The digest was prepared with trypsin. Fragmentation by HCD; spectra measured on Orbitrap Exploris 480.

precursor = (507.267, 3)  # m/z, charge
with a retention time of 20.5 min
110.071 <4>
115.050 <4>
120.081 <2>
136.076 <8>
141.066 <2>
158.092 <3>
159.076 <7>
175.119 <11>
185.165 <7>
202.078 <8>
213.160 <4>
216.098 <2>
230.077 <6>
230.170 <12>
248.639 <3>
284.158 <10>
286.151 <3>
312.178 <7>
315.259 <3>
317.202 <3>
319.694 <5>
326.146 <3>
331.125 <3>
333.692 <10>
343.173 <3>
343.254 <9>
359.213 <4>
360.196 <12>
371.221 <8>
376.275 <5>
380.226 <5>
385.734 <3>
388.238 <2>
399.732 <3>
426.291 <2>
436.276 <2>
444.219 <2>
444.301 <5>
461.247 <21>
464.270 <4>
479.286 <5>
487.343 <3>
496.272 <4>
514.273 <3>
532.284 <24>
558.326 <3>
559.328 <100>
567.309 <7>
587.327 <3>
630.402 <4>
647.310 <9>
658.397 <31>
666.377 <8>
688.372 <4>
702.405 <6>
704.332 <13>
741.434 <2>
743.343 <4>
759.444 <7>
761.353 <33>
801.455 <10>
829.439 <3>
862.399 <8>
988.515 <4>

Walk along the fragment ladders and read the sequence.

At charge 3+, a precursor m/z of 507.267 gives a neutral mass of 1518.779 Da.

Start at 19.018 (water plus a proton) and follow the y series from the C-terminus:
y1 175.119: +156.101 = R
y3 360.196: +185.077 = maybe A + N, or G + Q; order not shown
y4 461.247: +101.051 = T
y5 532.284: +71.037 = A
y6 647.310: +115.026 = D
y7 704.332: +57.022 = G
y8 761.353: +57.021 = G
y9 862.399: +101.046 = T
The whole peptide (MH+) lies 657.39 above the last y ion, matching residues left unassigned

b ladder, starting at 1.007 for a proton, read from the N-terminus:
b1 343.254: +342.247 = L/I with the terminal +229.16
b2 444.301: +101.047 = T
b3 559.328: +115.027 = D
b4 658.397: +99.069 = V
b5 759.444: +101.047 = T
b? 988.515: +229.071 = maybe D + N; order not shown

That gives (tmt)-LTDVTGGDAT(185.077 Da)R; these steps do not settle the rest. Leu and Ile weigh the same, so both are written L.

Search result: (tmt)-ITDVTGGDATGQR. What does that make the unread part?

GQ weighs 185.080, for the gap of 185.077.
Peptide mass: 1518.784 Da (calculated).

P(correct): 0.99
Fragment annotation: [(559.328, "b3"), (761.353, "y8"), (658.397, "b4"), (532.284, "y5"), (461.247, "y4"), (704.332, "y7"), (230.170, "whole tag"), (360.196, "y3"), (175.119, "y1"), (647.310, "y6"), (343.254, "b1"), (862.399, "y9"), (159.076, "internal-TG"), (759.444, "b5"), (230.077, "internal-GGD"), (444.301, "b2"), (630.402, "a4"), (115.050, "internal-GG"), (743.343, "y8-H2O"), (988.515, "b8"), (315.259, "a1"), (331.125, "internal-TGGD"), (158.092, "y1-NH3"), (286.151, "y2-NH3"), (514.273, "y5-H2O"), (343.173, "y3-NH3"), (444.219, "y4-NH3"), (216.098, "internal-TGG"), (426.291, "b2-H2O"), (741.434, "b5-H2O"), (141.066, "internal-TG-H2O")]